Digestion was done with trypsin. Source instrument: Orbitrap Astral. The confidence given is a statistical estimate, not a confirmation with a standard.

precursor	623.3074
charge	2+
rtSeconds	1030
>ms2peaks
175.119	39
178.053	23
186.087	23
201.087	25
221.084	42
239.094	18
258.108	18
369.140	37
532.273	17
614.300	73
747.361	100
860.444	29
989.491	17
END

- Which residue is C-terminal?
  Arginine, R.

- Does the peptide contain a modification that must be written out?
  Nope.

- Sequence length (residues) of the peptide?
  11 residues long.

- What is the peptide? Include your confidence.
  QGAEISQDLER (99%)

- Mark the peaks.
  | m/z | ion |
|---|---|
| 747.361 | y6 |
| 614.300 | prec-H2O 2+ |
| 175.119 | y1 |
| 369.140 | b4-NH3 |
| 860.444 | y7 |
| 201.087 | AE internal |
| 186.087 | b2 |
| 258.108 | GAE internal |
| 532.273 | y4 |
| 989.491 | y8 |

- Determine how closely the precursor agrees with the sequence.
  Compared with the calculated m/z (623.3071), the error amounts to +0.4 ppm.